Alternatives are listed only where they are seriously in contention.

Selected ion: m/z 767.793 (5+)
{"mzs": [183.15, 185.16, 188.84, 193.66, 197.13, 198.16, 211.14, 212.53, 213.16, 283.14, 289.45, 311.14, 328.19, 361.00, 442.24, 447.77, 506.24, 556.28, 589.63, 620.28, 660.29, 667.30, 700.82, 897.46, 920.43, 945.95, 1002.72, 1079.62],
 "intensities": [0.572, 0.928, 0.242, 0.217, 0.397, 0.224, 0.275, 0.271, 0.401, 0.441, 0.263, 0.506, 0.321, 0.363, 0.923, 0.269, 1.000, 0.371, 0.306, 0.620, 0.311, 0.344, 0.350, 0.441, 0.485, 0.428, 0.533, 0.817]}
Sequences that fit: {"VIDPGEDLHRDPWNTPVFQIM[Oxidation]SKPIISINPSM[Oxidation]R": "60%"}
Observed mass: 3833.929 Da
Peak annotations: 506.24 y4, 620.28 y5, 213.16 b2, 328.19 b3, 442.24 y4-CH4SO, 556.28 y5-CH4SO, 1079.62 y10-CH4SO, 185.16 a2

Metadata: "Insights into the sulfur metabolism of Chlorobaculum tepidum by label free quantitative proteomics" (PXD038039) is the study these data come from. This sample is of Chlorobaculum tepidum TLS origin. Recorded for this sample: material: whole cell lysate; time: 40 hours post incubation. Digestion enzyme: trypsin. Fragmentation = HCD.